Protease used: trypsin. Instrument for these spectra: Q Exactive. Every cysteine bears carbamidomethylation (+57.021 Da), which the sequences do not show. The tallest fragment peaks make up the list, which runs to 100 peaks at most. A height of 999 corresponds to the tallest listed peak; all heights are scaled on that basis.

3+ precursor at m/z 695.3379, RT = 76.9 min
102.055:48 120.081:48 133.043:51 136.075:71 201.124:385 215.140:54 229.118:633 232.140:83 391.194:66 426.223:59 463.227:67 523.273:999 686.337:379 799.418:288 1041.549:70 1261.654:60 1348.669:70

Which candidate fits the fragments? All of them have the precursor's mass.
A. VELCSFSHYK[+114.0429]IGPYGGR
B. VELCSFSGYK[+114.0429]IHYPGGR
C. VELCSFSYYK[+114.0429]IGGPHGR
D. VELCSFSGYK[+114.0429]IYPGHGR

Choose D, VELCSFSGYK[+114.0429]IYPGHGR. The counts of b and y ions that match are 4 for A, 7 for B, 5 for C and 9 for D.

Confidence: secure, 99%
Assignments: y2 = 232.140; y4 = 426.223; y5 = 523.273; y6 = 686.337; y7 = 799.418; y8 = 1041.549; y10 = 1261.654; y11 = 1348.669; b2 = 229.118; a2 = 201.124; GYK[+114.0429] internal = 463.227; E immonium = 102.055; F immonium = 120.081; C(cam) immonium = 133.043; Y immonium = 136.075